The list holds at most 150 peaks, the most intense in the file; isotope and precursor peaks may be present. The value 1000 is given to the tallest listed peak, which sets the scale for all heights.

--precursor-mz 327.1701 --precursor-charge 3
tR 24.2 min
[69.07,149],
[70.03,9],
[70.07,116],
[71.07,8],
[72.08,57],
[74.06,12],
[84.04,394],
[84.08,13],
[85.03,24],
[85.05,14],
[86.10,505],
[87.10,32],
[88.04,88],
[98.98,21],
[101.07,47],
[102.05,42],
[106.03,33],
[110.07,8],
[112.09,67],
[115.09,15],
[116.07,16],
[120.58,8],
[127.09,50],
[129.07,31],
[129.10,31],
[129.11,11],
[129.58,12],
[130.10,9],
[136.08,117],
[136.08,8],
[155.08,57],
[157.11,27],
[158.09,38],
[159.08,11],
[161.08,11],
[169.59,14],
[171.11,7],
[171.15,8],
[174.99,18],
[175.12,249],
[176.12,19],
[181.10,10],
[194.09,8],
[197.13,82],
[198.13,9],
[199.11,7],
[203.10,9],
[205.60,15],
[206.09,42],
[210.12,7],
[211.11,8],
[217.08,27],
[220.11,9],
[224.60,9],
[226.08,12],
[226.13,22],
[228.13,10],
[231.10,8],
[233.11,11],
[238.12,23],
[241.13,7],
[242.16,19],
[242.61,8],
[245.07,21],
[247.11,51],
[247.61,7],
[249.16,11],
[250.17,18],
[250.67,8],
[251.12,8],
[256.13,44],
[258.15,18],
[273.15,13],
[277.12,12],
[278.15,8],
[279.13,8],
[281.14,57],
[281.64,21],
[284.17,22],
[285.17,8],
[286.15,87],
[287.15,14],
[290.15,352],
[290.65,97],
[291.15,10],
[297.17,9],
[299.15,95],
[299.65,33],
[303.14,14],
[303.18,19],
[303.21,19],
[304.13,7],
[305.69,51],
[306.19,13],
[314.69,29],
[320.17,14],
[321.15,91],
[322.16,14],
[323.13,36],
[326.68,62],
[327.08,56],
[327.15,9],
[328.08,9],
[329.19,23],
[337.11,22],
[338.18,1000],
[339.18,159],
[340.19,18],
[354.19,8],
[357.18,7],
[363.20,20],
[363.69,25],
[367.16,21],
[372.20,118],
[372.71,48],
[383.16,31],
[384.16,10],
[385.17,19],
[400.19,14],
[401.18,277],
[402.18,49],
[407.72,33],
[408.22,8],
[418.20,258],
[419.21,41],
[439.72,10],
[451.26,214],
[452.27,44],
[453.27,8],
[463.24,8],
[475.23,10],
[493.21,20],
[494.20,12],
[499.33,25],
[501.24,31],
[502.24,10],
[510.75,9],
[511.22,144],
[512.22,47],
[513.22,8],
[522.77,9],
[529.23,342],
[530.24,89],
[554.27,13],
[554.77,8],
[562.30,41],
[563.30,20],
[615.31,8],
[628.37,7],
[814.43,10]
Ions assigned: 338.18 is y2 | 86.10 is imm(L/I) | 84.04 is imm(E-H2O) | 529.23 is b4 | 401.18 is b3 | 175.12 is y1 | 451.26 is y3 | 339.18 is y2 isotope | 511.22 is b4-H2O | 136.08 is imm(Y) | 321.15 is y2-NH3 | 530.24 is b4 isotope | 88.04 is imm(D) | 286.15 is b2 | 112.09 is imm(R-NH3) | 402.18 is b3 isotope | 101.07 is imm(Q) | 452.27 is y3 isotope | 102.05 is imm(E) | 562.30 is y4-NH3 | 158.09 is y1-NH3 | 87.10 is imm(L/I) isotope | 501.24 is a4 | 383.16 is b3-H2O | 157.11 is y1-H2O | 217.08 is ED-CO internal | 226.13 is y3 2+ | 245.07 is ED internal | 563.30 is y4-NH3 isotope | 176.12 is y1 isotope | 258.15 is a2 | 340.19 is y2 2nd isotope | 169.59 is y2 2+ | 322.16 is y2-NH3 isotope | 320.17 is y2-H2O | 287.15 is b2 isotope | 85.05 is imm(E-H2O) isotope | 161.08 is y2-NH3 2+ | 129.11 is a1 | 502.24 is a4 isotope | 453.27 is y3 2nd isotope | 357.18 is DQI internal
First choice: REDQIYR [0.90]
Elemental formula: C41H66N14O14; Precursor error: +0.2 ppm; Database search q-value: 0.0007; Protein: Glucose-6-phosphate 1-dehydrogenase (G6PD, P11413); Species: Homo sapiens; Termini: one end was not made by the enzyme

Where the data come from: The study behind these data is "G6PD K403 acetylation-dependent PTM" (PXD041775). The sample is from Homo sapiens. Sample details: strain: HEK293T; material: immunoprecipitated Flag-tagged G6PD (gel band); extract: anti-Flag immunoprecipitation, in-gel tryptic digest. Peptides were produced with trypsin as the protease. Setup: Q Exactive, HCD.